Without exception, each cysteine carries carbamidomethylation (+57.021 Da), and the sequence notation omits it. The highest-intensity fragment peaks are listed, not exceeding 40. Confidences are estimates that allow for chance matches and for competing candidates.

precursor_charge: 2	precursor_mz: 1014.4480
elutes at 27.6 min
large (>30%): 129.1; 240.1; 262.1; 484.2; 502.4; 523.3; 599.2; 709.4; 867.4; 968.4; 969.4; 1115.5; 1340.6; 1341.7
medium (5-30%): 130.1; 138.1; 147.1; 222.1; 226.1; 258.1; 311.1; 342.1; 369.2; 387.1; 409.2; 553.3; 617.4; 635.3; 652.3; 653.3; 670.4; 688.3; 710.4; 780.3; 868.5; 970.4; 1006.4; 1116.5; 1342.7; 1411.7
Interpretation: EKEDDAPQFTSAGENFDK
Assignment confidence: near certain
Calculated monoisotopic mass: 2026.8756 Da | Precursor error: +2.9 ppm | Backbone bonds with an ion: 15 of 17 | Precursor neutral mass: 2026.881 Da
Annotated peaks: 129.1 -> y1-H2O; 147.1 -> y1; 240.1 -> b2-H2O; 258.1 -> b2; 262.1 -> y2; 369.2 -> b3-H2O; 387.1 -> b3; 409.2 -> y3; 484.2 -> b4-H2O; 502.4 -> b4; 523.3 -> y4; 599.2 -> b5-H2O; 617.4 -> b5; 635.3 -> y5-NH3; 652.3 -> y5; 670.4 -> b6-H2O; 688.3 -> b6; 709.4 -> y6; 710.4 -> y6 isotope; 780.3 -> y7; 867.4 -> y8; 968.4 -> y9; 1006.4 -> precursor-NH3++; 1115.5 -> y10; 1116.5 -> y10 isotope; 1340.6 -> y12; 1411.7 -> y13

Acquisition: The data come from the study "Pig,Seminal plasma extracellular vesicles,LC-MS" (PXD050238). Species: Sus scrofa domesticus. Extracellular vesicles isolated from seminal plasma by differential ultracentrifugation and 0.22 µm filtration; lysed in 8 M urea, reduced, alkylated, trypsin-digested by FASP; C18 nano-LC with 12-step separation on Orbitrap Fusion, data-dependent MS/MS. Sample conditions: strain: Yorkshire; material: seminal plasma extracellular vesicles; extract: ultracentrifugation-isolated vesicles, urea lysis, FASP trypsin digest. The protease used was trypsin. The spectra come from Orbitrap Fusion, and fragmentation was by HCD. Fragment m/z values are accurate only to about 0.5.